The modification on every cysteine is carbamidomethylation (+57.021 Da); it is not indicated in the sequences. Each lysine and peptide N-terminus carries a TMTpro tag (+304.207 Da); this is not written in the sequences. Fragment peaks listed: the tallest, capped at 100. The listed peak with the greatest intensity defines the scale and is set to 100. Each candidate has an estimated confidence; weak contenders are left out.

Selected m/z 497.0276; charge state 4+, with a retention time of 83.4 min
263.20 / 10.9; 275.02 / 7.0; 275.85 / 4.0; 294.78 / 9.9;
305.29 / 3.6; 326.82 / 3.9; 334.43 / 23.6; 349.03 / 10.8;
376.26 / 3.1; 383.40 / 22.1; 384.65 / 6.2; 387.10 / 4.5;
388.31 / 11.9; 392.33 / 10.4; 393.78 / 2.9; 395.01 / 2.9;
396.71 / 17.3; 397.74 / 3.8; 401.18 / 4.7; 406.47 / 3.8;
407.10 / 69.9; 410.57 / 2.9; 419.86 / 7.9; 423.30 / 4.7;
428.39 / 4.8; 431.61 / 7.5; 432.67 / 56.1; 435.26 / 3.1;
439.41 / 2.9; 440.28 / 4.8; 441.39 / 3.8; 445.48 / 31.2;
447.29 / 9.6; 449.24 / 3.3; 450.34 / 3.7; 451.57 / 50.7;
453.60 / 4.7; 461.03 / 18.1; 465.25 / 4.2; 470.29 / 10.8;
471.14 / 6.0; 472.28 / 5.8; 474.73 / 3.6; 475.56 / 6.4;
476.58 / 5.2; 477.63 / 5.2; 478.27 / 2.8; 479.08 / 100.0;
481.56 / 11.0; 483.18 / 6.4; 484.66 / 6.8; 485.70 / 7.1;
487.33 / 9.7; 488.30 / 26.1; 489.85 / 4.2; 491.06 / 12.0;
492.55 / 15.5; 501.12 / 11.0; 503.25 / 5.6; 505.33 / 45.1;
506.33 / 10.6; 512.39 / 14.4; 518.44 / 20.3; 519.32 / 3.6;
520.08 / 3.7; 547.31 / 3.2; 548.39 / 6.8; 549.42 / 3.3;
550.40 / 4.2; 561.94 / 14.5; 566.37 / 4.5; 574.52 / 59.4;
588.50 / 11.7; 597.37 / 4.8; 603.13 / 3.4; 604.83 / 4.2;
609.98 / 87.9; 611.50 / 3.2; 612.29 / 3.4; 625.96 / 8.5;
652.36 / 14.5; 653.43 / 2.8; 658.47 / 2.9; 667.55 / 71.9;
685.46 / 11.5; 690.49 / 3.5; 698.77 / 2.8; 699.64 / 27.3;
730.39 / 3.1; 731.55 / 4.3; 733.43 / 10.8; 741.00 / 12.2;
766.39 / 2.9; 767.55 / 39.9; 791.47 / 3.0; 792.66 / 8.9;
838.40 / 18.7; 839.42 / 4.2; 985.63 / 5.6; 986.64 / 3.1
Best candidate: SLFDAFHAGFHK
Probability correct: 99%
Formula: C82[13C]14H139N19[15N]4O22
Monoisotopic mass: 1984.0816 Da
Bond coverage: 11 of 11
Protein: Probable E3 ubiquitin-protein ligase HERC4 (HERC4, Q5GLZ8)
Protein positions: 911-922
Species: Homo sapiens
Termini: one end was not made by the enzyme
Residues whose order the peaks leave open: none
What each peak is:
- 609.98: y8(2+)
- 667.55: y9(2+)
- 407.10: y8(3+)
- 574.52: y7(2+)
- 451.57: y1
- 505.33: b2
- 767.55: b4
- 445.48: y9(3+)
- 699.64: b10(2+)
- 334.43: y6(3+)
- 383.40: y7(3+)
- 838.40: b5
- 396.71: y4(2+)
- 652.36: b3
- 561.94: b7(2+)
- 512.39: b11(3+)
- 741.00: y10(2+)
- 588.50: y2 or b8-H2O(2+)
- 501.12: y6(2+)
- 506.33: b2 M+1
- 392.33: b1
- 294.78: y2(2+)
- 487.33: b2-H2O
- 792.66: y4
- 625.96: b9(2+)
- 985.63: b6
- 839.42: b5 M+1
- 986.64: b6 M+1
- 653.43: b3 M+1

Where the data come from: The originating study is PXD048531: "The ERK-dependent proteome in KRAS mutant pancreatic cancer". Sample origin: Homo sapiens. The study maps ERK-dependent protein and phosphosite changes in KRAS mutant pancreatic cancer cell lines treated with the selective ERK1/2 inhibitor SCH772984 or DMSO for 1 and 24 h. Each cell line forms one TMTpro 16-plex set (quadruplicates per condition and time), fractionated by high-pH reversed phase and analysed for global proteome and Fe-NTA/TiO2-enriched phosphoproteome. The peptides come from proteins digested with trypsin. The instrument was Orbitrap Fusion Lumos, and the fragmentation method was CID. The fragment scans are low resolution (about ±0.5 m/z).